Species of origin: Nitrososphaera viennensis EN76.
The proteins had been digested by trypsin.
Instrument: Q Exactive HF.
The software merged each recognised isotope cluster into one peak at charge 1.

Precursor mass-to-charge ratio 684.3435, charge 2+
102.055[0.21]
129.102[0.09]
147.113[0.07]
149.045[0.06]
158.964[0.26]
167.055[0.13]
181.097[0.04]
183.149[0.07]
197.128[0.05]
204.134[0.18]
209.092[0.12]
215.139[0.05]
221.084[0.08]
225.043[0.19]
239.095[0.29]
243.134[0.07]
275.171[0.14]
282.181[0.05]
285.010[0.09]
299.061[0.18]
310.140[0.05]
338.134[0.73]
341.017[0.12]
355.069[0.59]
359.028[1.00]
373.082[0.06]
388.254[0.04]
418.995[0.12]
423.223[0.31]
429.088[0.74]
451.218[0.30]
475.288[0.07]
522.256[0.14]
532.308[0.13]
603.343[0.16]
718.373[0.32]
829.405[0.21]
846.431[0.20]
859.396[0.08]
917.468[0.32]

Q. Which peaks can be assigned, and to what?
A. 102.055 = immonium E | 129.102 = y1-H2O | 147.113 = y1 | 181.097 = a2 | 204.134 = y2 | 209.092 = b2 | 275.171 = y3 | 310.140 = a3 | 338.134 = b3 | 388.254 = y4 | 423.223 = a4 | 451.218 = b4 | 475.288 = y5 | 522.256 = b5 | 532.308 = y6 | 603.343 = y7 | 718.373 = y8 | 829.405 = y9-NH3 | 846.431 = y9 | 917.468 = y10

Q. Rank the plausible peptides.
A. [-17.0265]-QPELAQDAGSLAGK
Probability: 0.99

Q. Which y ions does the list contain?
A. y1, y2, y3, y4, y5, y6, y7, y8, y9 and y10.

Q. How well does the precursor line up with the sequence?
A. The theoretical m/z is 684.3437, which gives an error of -0.3 ppm.

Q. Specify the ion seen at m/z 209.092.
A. m/z 209.092: b2, the first 2 residues (QP), charge 1+.